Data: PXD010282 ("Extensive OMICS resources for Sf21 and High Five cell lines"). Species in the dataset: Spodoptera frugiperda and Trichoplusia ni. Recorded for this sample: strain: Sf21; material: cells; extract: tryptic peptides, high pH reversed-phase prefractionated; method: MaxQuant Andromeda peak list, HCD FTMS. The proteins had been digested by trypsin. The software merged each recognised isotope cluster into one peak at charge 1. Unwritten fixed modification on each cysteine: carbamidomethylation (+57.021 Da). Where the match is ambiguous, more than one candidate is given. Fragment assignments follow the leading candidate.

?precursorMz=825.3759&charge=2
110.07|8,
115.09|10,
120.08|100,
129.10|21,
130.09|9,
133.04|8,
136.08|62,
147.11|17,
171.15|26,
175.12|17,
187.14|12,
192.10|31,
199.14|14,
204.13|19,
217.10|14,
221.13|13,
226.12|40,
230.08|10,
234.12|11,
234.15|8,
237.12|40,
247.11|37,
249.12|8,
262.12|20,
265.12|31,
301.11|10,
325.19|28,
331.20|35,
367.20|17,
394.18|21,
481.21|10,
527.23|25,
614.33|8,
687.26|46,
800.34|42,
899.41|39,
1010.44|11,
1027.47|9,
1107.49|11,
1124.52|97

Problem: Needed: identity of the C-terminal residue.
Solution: K, that is, lysine.

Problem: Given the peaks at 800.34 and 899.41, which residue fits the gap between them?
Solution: The separation is 99.07, consistent with valine (V) at residue mass 99.07.

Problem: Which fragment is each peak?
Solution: {"120.08": "F immonium", "1124.52": "y9", "136.08": "Y immonium", "687.26": "y5", "800.34": "y6", "237.12": "a2", "226.12": "int PQ", "899.41": "y7", "247.11": "b2-H2O", "265.12": "b2", "325.19": "int PQV", "527.23": "y4", "129.10": "y1-H2O", "394.18": "b3-H2O", "262.12": "int FN", "204.13": "y2", "367.20": "y3", "147.11": "y1", "221.13": "int TF-CO", "234.12": "int FN-CO", "1010.44": "y8-NH3", "1107.49": "y9-NH3", "130.09": "y1-NH3", "1027.47": "y8", "133.04": "C(cam) immonium", "249.12": "int TF"}

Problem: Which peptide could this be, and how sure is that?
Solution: YTFNPQVLCCYGK - very strong